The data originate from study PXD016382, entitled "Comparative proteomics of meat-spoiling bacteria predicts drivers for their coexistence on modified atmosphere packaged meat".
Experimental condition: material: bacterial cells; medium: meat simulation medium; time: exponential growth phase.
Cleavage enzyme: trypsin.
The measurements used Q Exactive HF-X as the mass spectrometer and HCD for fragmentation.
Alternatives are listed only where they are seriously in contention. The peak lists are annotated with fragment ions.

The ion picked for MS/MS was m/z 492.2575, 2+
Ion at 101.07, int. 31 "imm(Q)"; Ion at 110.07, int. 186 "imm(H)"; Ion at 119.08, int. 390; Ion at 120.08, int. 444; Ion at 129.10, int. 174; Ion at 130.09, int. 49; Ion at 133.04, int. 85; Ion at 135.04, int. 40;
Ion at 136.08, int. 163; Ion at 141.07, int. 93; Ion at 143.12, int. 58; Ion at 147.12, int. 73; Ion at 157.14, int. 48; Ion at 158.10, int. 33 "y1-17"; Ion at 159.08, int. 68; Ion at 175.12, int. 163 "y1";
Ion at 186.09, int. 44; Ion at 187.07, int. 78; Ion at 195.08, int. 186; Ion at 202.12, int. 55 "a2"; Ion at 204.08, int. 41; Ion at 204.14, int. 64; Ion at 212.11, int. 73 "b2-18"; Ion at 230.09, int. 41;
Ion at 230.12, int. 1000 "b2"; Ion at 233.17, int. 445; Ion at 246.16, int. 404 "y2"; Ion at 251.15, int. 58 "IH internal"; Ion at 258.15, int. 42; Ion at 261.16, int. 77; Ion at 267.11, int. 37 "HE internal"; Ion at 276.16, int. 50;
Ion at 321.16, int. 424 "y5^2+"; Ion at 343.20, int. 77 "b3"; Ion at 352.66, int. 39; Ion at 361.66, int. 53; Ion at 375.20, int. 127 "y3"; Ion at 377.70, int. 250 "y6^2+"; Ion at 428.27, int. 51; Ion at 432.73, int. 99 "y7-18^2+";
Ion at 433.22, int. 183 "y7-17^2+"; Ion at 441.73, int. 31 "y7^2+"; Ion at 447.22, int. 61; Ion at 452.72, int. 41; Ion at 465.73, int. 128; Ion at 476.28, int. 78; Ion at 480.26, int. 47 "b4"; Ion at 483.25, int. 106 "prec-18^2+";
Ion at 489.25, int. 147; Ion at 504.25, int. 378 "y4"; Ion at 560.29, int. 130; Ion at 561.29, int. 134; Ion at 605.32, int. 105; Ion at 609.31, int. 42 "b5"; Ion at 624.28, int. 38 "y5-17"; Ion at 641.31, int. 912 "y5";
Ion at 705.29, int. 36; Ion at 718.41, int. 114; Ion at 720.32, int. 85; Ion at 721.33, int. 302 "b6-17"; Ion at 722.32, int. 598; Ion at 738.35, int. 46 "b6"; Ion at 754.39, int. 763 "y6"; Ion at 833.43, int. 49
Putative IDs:
#1 TQIHEEAR, 0.99
PTMs: none
Elemental formula: C40H66N14O15
Calculated mass: 982.4832 Da
Error: +17.5 ppm
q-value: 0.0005
From protein: DEAD-box ATP-dependent RNA helicase CshB (cshB, A0A1D2K914)
Protein positions: 88-95
Termini: one end was not made by the enzyme
Order not shown by the fragments: none